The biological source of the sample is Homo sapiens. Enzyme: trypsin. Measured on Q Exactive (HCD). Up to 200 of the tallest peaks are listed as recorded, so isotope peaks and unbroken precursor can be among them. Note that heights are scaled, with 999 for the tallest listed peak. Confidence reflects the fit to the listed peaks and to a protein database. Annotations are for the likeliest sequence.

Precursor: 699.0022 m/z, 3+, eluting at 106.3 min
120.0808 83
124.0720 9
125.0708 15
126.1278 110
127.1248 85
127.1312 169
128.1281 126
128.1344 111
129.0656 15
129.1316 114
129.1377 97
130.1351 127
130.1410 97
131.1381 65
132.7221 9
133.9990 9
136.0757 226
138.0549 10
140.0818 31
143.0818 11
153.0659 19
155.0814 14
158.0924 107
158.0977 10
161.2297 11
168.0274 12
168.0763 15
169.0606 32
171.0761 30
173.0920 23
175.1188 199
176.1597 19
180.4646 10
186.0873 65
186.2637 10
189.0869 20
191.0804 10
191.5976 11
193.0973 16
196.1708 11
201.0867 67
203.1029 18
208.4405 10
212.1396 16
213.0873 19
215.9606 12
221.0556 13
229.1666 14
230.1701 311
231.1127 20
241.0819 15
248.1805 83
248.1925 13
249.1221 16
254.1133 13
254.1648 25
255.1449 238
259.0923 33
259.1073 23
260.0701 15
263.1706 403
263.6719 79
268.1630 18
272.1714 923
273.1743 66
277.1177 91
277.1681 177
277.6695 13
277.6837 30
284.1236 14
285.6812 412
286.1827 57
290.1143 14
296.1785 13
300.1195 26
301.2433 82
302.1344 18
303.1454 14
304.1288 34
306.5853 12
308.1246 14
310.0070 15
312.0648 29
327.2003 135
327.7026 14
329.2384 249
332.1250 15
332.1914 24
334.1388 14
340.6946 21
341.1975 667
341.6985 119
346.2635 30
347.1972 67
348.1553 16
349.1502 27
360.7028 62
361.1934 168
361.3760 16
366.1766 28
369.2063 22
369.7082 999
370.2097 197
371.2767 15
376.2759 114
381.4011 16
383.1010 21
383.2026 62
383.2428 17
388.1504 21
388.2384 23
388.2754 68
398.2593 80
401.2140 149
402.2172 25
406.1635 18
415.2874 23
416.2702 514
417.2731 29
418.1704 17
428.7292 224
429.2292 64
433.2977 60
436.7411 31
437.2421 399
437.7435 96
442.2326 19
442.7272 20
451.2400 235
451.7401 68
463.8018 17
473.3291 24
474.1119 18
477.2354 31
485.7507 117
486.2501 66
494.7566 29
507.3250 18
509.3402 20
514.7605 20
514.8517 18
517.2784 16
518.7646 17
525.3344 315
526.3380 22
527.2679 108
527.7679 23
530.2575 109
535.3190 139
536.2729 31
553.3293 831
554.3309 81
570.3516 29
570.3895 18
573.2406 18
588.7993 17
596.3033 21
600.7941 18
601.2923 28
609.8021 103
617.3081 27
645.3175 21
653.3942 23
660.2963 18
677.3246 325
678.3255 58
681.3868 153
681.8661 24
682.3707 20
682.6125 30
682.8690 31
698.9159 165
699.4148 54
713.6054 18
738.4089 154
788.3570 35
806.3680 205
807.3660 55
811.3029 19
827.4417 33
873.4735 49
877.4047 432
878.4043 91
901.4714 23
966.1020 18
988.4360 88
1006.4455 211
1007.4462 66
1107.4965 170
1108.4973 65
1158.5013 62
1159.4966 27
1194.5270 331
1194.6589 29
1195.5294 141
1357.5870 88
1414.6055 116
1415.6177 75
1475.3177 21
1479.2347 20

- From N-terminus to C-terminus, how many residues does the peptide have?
  Number of residues: 16.

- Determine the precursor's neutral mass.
  The value is 2093.985 Da, the product of (m/z − 1.00728) and 3.

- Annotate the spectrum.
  [(369.7082, "b5++"), (272.1714, "y2"), (553.3293, "b3"), (341.1975, "b4++"), (416.2702, "b2"), (877.4047, "y7"), (1194.5270, "y10"), (677.3246, "y5"), (525.3344, "a3"), (230.1701, "whole tag"), (329.2384, "b1"), (255.1449, "y2-NH3"), (451.2400, "b6++"), (136.0757, "imm Y"), (1006.4455, "y8"), (806.3680, "y6"), (175.1188, "y1"), (370.2097, "b5++ M+1"), (277.1681, "b3++"), (1107.4965, "y9"), (127.1312, "reporter"), (361.1934, "b5-NH3++"), (738.4089, "b5"), (681.3868, "b4"), (401.2140, "y3"), (1195.5294, "y10 M+1"), (535.3190, "b3-H2O"), (130.1351, "reporter"), (128.1281, "reporter"), (341.6985, "b4++ M+1"), (485.7507, "b7-H2O++"), (1414.6055, "y12"), (129.1316, "reporter"), (128.1344, "reporter"), (126.1278, "reporter"), (530.2575, "y4"), (158.0924, "y1-NH3"), (609.8021, "b9++"), (130.1410, "reporter"), (129.1377, "reporter"), (277.1177, "int(EF)"), (878.4043, "y7 M+1"), (988.4360, "y8-H2O"), (1357.5870, "y11"), (127.1248, "reporter"), (120.0808, "imm F"), (301.2433, "a1"), (554.3309, "b3 M+1"), (398.2593, "b2-H2O"), (1415.6177, "y12 M+1"), (388.2754, "a2"), (451.7401, "b6++ M+1"), (201.0867, "int(EA)"), (273.1743, "y2 M+1"), (486.2501, "b7-H2O++ M+1"), (1007.4462, "y8 M+1"), (1108.4973, "y9 M+1"), (186.0873, "int(QG)"), (131.1381, "reporter"), (360.7028, "b5-H2O++"), (383.2026, "y3-H2O"), (678.3255, "y5 M+1"), (807.3660, "y6 M+1"), (873.4735, "a6"), (788.3570, "y6-H2O"), (259.0923, "int(EE)"), (536.2729, "b8-H2O++"), (171.0761, "int(ST-H2O)"), (494.7566, "b7++"), (417.2731, "b2 M+1"), (601.2923, "b9-NH3++"), (349.1502, "int(QGY)"), (402.2172, "y3 M+1"), (332.1914, "b4-H2O++"), (259.1073, "int(EF-H2O)"), (901.4714, "b6"), (173.0920, "int(EA-CO)"), (653.3942, "a4"), (526.3380, "a3 M+1"), (645.3175, "b10++"), (388.1504, "int(EFE-H2O)"), (189.0869, "int(ST)"), (442.7272, "b6-NH3++"), (442.2326, "b6-H2O++"), (268.1630, "b3-H2O++"), (406.1635, "int(EFE)"), (302.1344, "int(TEA)"), (600.7941, "b9-H2O++"), (660.2963, "y5-NH3"), (249.1221, "int(EF-CO)"), (348.1553, "int(AEF)"), (241.0819, "int(EE-H2O)"), (308.1246, "int(GYS)"), (290.1143, "int(GYS-H2O)"), (284.1236, "int(TEA-H2O)"), (277.6695, "b3++ M+1")]

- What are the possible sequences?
    (tmt)-VSHQGYSTEAEFEEPR (secure, 99%)

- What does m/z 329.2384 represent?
  m/z 329.2384 is identified as b1, representing the first residue (V), charge 1+.

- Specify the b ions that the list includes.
  b1, b2, b3, b4, b5, b6, b7, b9 and b10.